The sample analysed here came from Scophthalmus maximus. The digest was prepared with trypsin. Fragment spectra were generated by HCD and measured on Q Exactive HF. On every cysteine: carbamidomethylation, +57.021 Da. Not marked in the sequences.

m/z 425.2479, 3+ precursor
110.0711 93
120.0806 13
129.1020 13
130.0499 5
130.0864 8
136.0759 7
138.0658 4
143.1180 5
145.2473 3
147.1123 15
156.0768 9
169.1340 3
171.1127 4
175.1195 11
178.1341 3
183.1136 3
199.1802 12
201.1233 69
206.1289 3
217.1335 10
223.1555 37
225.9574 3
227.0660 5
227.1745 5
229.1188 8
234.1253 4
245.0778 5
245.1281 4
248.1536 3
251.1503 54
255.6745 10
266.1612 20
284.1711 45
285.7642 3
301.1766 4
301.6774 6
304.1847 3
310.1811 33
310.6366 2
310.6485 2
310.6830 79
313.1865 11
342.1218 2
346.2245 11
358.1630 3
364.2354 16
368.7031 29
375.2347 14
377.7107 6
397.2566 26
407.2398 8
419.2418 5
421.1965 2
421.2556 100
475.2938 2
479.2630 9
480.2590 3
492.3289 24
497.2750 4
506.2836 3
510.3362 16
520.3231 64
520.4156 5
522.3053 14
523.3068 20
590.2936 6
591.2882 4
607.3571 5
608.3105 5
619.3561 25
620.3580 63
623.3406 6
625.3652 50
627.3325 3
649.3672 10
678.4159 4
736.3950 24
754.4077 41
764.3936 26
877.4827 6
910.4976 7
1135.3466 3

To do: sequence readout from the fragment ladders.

Precursor neutral mass is 1272.722 Da (m/z 425.2479, charge state 3+).

Stepping through the y ions from the C-terminus, beginning from water plus a proton (19.018):
y1 147.1123: +128.0945 = K
y2 284.1711: +137.0588 = H
y3 397.2566: +113.0855 = L/I
y4 510.3362: +113.0796 = L/I
y5 625.3652: +115.0290 = D
y6 754.4077: +129.0425 = E
y ion 910.4976: +156.0899 = perhaps R, or G + V (order unknown)
From the final y ion to the whole peptide (MH+): 363.23 = a gap, not read here

b ladder, read from the N-terminal end, beginning with a proton (1.007):
b2 251.1503: +250.1430 = perhaps H + L/I (order unknown)
b3 364.2354: +113.0851 = L/I
b4 421.2556: +57.0202 = G
b5 520.3231: +99.0675 = V
b6 649.3672: +129.0441 = E
b7 764.3936: +115.0264 = D
b8 877.4827: +113.0891 = L/I
Whole peptide (MH+, less water) minus the last b ion: 378.24 = a gap, not read here

From these steps alone: <gap 250.1430>LGVEDLLHK. L is written for L/I.

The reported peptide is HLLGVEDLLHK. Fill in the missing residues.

- HL: calculated 250.143, observed 250.1430
Total: 1272.719 Da calculated, 1272.722 Da from the precursor.

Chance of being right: 0.99
Ions assigned: 147.1123 (y1); 284.1711 (y2); 397.2566 (y3); 510.3362 (y4); 255.6745 (y4(2+)); 625.3652 (y5); 313.1865 (y5(2+)); 754.4077 (y6); 377.7107 (y6(2+)); 910.4976 (y8); 251.1503 (b2); 364.2354 (b3); 421.2556 (b4); 520.3231 (b5); 649.3672 (b6); 764.3936 (b7); 877.4827 (b8); 129.1020 (y1-H2O); 130.0864 (y1-NH3); 266.1612 (y2-H2O); 492.3289 (y4-H2O); 607.3571 (y5-H2O); 304.1847 (y5-H2O(2+)); 736.3950 (y6-H2O); 368.7031 (y6-H2O(2+)); 346.2245 (b3-H2O); 223.1555 (a2); 419.2418 (prec-H2O(3+)); 143.1180 (int. LG-CO); 171.1127 (int. LG); 199.1802 (int. LL-CO); 201.1233 (int. VE-CO); 227.0660 (int. ED-H2O); 227.1745 (int. LL); 229.1188 (int. VE); 245.0778 (int. ED); 358.1630 (int. EDL); 479.2630 (int. DLLH); 110.0711 (immonium H)